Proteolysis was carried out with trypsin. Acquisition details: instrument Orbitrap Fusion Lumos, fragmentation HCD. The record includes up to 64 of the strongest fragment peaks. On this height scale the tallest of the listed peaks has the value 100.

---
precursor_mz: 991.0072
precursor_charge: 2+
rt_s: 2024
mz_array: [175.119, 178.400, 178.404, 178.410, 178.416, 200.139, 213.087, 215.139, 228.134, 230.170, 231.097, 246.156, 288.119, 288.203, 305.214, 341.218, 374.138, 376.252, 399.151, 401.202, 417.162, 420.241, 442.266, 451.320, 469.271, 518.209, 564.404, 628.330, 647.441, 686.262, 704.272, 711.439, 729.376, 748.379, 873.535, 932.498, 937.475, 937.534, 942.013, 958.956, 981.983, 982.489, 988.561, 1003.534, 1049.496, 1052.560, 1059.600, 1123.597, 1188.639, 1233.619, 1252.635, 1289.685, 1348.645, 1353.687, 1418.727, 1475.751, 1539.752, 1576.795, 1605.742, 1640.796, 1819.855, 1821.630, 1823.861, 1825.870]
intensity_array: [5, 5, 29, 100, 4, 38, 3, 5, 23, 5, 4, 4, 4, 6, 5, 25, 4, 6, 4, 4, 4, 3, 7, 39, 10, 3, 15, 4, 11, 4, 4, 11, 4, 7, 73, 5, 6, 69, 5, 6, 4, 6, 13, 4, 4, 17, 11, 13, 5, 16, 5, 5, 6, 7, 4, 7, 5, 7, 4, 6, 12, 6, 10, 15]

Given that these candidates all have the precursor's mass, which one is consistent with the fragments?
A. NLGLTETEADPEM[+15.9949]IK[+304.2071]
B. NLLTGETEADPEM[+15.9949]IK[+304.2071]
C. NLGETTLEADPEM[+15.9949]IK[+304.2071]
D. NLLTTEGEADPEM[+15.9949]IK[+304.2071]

Selected: B, NLLTGETEADPEM[+15.9949]IK[+304.2071].

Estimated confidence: 99%
Peak labels: 200.139 a2+, 228.134 b2+, 288.119 int TGE, 305.214 tag ion, 341.218 b3+, 374.138 int PEM[+15.9949], 401.202 int LTGE, 417.162 int GETE, 442.266 b4+, 451.320 y1+, 564.404 y2+, 628.330 b6+, 647.441 y3-CH4SO+, 711.439 y3+, 729.376 b7+, 873.535 y5-CH4SO+, 937.534 y5+, 982.489 precursor-NH3++, 988.561 y6-CH4SO+, 1052.560 y6+, 1059.600 y7-CH4SO+, 1123.597 y7+, 1188.639 y8-CH4SO+, 1252.635 y8+, 1289.685 y9-CH4SO+, 1353.687 y9+, 1418.727 y10-CH4SO+, 1475.751 y11-CH4SO+, 1539.752 y11+, 1576.795 y12-CH4SO+, 1640.796 y12+